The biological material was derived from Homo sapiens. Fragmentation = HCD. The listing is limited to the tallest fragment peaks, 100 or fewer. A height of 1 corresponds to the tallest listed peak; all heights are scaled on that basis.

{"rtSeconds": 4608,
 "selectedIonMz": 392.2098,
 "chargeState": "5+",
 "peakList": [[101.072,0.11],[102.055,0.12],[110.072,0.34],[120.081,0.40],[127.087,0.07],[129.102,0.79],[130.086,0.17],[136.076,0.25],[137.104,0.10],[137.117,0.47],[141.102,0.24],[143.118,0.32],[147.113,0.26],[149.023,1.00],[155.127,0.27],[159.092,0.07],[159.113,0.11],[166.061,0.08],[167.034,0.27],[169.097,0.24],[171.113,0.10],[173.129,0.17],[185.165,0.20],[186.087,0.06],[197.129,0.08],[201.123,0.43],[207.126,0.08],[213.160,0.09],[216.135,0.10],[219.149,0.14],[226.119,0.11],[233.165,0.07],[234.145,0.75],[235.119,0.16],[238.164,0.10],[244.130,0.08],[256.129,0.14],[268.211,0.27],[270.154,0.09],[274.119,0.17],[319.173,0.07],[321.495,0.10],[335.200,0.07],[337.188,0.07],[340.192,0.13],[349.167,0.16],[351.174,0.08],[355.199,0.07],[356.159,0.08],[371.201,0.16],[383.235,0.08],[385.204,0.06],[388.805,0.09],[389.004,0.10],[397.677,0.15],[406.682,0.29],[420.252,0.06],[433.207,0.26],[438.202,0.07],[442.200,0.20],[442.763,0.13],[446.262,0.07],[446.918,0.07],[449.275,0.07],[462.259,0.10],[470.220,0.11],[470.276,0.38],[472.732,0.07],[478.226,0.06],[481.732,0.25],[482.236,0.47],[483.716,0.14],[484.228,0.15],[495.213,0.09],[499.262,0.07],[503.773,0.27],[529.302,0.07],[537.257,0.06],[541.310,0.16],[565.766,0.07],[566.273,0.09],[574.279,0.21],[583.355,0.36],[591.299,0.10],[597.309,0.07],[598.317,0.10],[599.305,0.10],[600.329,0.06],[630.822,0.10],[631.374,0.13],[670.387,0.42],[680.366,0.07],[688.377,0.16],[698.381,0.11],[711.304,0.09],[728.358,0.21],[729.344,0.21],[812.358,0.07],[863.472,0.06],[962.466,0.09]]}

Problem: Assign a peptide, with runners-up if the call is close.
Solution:
- PASVDKVLGQPHHELDSK	99%

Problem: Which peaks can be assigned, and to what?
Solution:
- 147.113: y(1)
- 234.145: y(2)
- 349.167: y(3)
- 462.259: y(4)
- 591.299: y(5)
- 728.358: y(6)
- 433.207: y(7)^2+
- 962.466: y(8)
- 481.732: y(8)^2+
- 321.495: y(8)^3+
- 574.279: y(10)^2+
- 630.822: y(11)^2+
- 680.366: y(12)^2+
- 169.097: b(2)
- 256.129: b(3)
- 355.199: b(4)
- 470.220: b(5)
- 598.317: b(6)
- 499.262: b(14)^3+
- 129.102: y(1)-H2O
- 130.086: y(1)-NH3
- 216.135: y(2)-H2O
- 472.732: y(8)-H2O^2+
- 537.257: y(9)-NH3^2+
- 565.766: y(10)-NH3^2+
- 337.188: b(4)-H2O
- 340.192: b(7)-H2O^2+
- 141.102: a(2)
- 388.805: precursor-NH3^5+
- 101.072: immonium Q
- 102.055: immonium E
- 110.072: immonium H
- 389.004: precursor-NH3^5+ 13C

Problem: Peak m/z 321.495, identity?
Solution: Peak at m/z 321.495, assigned y(8)^3+: the last 8 residues (PHHELDSK), charge 3+.